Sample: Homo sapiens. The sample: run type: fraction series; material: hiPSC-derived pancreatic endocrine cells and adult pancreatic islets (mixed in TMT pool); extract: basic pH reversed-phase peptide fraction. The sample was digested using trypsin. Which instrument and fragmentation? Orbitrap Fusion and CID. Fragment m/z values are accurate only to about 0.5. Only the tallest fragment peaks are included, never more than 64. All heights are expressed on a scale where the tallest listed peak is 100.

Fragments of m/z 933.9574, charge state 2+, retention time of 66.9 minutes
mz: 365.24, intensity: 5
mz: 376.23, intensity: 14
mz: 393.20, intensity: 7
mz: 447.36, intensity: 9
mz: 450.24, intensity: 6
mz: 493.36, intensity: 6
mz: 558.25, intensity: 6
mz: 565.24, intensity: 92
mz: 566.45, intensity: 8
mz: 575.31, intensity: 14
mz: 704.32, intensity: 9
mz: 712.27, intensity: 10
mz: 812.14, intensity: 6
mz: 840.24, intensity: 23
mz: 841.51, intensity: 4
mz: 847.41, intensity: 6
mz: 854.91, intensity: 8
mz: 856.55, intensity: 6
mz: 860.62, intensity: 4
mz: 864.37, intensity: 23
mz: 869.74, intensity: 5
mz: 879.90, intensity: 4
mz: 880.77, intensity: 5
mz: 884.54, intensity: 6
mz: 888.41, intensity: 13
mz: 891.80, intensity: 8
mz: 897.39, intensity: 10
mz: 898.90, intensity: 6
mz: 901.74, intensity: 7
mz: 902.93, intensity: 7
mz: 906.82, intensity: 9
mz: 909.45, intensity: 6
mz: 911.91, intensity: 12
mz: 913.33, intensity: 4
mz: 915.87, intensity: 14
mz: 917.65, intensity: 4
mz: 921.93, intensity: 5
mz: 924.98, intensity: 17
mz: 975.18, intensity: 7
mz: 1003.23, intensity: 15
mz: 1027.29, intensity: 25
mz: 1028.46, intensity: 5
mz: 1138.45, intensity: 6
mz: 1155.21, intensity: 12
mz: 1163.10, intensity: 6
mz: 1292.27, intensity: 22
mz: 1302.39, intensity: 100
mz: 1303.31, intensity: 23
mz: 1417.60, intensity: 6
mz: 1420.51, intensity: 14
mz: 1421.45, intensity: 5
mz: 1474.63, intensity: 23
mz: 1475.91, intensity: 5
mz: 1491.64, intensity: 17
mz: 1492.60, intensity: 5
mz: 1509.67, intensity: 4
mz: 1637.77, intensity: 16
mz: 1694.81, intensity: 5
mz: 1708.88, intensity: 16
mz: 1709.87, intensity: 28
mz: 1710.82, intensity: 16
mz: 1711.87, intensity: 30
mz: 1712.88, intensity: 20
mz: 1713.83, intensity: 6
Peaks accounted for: a1 at 365.24, y1 at 376.23, b1 at 393.20, y2 at 447.36, b2 at 450.24, y3-NH3 at 558.25, b3 at 565.24, y3 at 575.31, y4 at 704.32, b4 at 712.27, b5 at 840.24, y5-NH3 at 847.41, y5 at 864.37, p-H2O++ at 924.98, b6 at 1003.23, y6 at 1027.29, y6 iso1 at 1028.46, y7-NH3 at 1138.45, y7 at 1155.21, b8 at 1292.27, y8 at 1302.39, y8 iso1 at 1303.31, y9 at 1417.60, b9 at 1420.51, b9 iso1 at 1421.45, y10 at 1474.63, b10 at 1491.64, b10 iso1 at 1492.60
Ranking:
  (+229.16)-YGDFQYC(+57.02)EQAK(+229.16) (confidence 0.99)
Error: -1.1 ppm; Intensity explained: 62%; Backbone bonds with an ion: 10 of 10